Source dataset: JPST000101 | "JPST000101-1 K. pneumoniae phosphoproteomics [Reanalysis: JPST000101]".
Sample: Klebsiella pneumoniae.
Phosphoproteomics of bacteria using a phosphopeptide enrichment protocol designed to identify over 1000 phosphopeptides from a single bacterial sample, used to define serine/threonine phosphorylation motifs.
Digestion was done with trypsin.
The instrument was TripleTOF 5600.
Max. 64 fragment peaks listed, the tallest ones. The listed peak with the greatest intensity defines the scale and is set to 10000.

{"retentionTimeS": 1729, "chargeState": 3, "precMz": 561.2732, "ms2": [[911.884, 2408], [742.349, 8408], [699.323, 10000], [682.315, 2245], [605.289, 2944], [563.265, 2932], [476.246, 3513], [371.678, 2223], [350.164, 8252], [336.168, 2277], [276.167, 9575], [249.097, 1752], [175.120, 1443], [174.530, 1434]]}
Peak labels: y1 = 175.12, y2 = 276.17, b5 2+ = 350.16, y6 2+ = 371.68, y4 = 476.25, y5 = 605.29, b5 = 699.32, y6 = 742.35
Match: RFEEHLQHEAETR
Match probability: 99%
PTMs: none
Formula: C71H108N24O24
Theoretical neutral mass: 1680.7968 Da
Precursor error: +0.6 ppm
Bond coverage: 6 of 12
Protein: Universal stress protein G (uspG, A0A0V9IU63)
Location: 57-69
Taxon: Klebsiella pneumoniae
Precursor neutral mass: 1680.798 Da
Order taken from the database: R1-H5, L6-Q7, A10-E11